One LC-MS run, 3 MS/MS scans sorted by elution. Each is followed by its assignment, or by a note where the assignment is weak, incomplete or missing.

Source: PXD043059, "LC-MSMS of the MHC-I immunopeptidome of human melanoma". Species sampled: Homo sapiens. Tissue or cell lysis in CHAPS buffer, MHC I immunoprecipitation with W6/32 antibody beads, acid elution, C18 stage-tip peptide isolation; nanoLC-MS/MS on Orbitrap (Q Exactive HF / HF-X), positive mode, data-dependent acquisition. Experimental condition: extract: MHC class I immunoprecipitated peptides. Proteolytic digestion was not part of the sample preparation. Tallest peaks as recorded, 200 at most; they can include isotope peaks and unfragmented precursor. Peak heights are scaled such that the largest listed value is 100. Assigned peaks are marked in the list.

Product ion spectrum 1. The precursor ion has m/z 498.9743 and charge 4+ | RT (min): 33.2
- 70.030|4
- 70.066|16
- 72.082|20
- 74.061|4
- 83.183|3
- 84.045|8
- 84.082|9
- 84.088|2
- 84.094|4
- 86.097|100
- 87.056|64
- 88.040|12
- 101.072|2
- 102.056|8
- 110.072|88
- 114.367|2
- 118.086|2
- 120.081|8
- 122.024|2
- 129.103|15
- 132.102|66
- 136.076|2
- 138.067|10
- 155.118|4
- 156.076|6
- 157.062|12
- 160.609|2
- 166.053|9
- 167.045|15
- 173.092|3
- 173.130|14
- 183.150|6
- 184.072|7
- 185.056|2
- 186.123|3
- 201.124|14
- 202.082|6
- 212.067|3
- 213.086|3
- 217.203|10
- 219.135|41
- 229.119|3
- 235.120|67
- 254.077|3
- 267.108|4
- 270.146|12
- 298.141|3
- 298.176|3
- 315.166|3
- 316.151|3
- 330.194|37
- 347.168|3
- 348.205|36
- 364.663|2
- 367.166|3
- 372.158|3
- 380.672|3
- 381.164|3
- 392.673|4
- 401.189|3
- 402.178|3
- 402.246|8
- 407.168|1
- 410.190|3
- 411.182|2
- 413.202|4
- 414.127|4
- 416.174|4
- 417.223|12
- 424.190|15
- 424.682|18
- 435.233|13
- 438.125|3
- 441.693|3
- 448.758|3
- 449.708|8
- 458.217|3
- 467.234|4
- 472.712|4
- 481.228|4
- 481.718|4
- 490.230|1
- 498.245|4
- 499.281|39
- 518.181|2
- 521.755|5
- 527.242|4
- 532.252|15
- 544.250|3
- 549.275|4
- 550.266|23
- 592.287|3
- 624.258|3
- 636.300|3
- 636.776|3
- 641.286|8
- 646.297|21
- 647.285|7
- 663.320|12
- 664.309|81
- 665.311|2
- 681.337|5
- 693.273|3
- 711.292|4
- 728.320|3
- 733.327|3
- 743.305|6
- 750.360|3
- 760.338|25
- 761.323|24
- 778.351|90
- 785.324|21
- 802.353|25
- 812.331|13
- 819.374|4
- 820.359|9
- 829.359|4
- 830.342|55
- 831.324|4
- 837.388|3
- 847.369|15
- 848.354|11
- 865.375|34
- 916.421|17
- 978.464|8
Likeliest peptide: no confident match

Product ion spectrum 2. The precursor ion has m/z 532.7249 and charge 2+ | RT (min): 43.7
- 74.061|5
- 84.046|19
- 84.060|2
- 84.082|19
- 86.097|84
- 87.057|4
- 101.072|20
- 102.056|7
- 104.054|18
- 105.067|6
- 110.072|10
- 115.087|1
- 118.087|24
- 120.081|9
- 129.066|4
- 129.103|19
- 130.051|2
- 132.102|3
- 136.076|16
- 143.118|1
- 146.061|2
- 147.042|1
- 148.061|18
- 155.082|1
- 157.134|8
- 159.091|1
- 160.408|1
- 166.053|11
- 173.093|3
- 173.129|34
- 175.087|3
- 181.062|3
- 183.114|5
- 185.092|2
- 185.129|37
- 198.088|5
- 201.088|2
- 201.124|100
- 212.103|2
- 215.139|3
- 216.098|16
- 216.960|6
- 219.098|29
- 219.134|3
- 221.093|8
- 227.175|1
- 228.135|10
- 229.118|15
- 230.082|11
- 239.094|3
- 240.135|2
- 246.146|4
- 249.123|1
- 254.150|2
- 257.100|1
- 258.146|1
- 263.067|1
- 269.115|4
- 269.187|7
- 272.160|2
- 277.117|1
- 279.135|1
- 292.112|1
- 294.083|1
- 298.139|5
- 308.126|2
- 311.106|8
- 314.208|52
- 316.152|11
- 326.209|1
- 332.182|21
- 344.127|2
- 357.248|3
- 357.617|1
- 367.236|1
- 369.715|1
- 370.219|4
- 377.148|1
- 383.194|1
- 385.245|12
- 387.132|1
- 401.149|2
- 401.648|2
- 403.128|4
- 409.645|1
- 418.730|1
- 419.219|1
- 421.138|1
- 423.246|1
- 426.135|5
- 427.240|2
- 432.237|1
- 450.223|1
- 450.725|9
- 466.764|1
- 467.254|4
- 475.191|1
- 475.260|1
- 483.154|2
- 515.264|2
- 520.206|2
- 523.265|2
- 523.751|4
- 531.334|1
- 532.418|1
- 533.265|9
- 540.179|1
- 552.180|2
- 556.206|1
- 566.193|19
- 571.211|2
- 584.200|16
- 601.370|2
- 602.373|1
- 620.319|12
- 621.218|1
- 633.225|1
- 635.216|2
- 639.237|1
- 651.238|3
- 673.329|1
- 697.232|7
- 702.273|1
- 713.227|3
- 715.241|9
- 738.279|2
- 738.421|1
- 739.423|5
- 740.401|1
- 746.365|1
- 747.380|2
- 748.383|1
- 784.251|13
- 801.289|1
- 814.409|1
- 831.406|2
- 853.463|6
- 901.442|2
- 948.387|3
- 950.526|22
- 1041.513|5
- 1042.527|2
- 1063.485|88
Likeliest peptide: not identified

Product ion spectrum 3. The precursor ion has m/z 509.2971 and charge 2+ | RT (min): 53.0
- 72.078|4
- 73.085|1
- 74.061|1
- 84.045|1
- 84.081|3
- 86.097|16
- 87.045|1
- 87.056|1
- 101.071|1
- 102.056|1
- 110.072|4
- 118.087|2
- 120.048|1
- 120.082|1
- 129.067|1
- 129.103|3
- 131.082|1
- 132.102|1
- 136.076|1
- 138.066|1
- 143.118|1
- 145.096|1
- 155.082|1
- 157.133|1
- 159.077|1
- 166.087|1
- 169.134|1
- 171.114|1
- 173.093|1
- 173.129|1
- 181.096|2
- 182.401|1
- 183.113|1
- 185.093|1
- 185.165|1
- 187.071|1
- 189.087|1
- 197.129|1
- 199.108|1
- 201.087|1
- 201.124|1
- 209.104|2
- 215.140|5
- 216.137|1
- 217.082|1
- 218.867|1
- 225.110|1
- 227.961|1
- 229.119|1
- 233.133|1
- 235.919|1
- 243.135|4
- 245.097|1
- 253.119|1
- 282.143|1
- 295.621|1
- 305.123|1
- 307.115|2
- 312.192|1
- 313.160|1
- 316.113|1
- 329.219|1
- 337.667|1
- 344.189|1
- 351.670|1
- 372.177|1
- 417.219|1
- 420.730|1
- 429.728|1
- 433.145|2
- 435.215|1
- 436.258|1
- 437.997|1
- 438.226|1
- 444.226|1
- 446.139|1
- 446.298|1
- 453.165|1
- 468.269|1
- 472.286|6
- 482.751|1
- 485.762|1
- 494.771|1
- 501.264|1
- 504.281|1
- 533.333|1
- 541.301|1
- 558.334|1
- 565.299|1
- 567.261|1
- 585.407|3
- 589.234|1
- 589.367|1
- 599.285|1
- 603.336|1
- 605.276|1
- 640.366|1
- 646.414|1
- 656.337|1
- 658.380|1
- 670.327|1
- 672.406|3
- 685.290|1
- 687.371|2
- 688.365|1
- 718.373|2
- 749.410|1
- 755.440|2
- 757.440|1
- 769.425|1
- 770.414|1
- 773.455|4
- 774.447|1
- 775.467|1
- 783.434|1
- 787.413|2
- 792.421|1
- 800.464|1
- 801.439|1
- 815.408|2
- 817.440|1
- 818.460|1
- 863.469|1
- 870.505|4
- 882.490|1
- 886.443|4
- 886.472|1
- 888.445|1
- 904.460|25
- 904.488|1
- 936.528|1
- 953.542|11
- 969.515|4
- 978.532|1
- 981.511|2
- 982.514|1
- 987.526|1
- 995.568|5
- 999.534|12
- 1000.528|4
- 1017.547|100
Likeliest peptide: no peptide assigned